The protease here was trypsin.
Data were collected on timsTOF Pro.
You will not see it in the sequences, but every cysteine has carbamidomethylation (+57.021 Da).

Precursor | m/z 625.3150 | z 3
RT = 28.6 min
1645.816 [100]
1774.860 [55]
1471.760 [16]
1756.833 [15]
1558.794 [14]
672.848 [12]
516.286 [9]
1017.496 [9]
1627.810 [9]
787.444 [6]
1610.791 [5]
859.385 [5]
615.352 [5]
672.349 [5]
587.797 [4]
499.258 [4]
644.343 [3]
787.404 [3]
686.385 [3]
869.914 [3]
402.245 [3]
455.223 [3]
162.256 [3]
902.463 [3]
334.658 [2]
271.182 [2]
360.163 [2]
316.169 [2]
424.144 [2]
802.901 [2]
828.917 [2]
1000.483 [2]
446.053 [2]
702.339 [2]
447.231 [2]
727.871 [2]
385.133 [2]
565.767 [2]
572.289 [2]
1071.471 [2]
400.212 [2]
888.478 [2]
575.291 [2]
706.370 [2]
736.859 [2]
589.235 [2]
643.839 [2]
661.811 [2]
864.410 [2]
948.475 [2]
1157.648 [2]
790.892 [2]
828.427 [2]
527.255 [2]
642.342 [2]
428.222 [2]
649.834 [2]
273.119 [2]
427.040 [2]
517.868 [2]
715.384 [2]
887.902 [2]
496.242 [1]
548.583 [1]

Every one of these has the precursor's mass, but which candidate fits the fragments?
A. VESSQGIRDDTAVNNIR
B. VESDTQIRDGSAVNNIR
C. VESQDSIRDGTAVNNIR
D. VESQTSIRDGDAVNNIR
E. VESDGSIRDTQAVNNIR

A (VESSQGIRDDTAVNNIR). A count of matched b and y ions gives 14 for A, 8 for B, 9 for C, 8 for D and 8 for E.

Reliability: secure
Assigned peaks:
271.18 → y2-NH3
273.12 → internal-SQG
402.25 → y3
499.26 → y4-NH3
516.29 → y4
615.35 → y5
643.84 → y11(2+)
672.35 → y12(2+)
686.39 → y6
727.87 → y13-NH3(2+)
736.86 → b14(2+)
787.44 → y7
902.46 → y8
1000.48 → y9-NH3
1017.50 → y9
1471.76 → y13
1558.79 → y14
1627.81 → y15-H2O
1645.82 → y15
1756.83 → y16-H2O
1774.86 → y16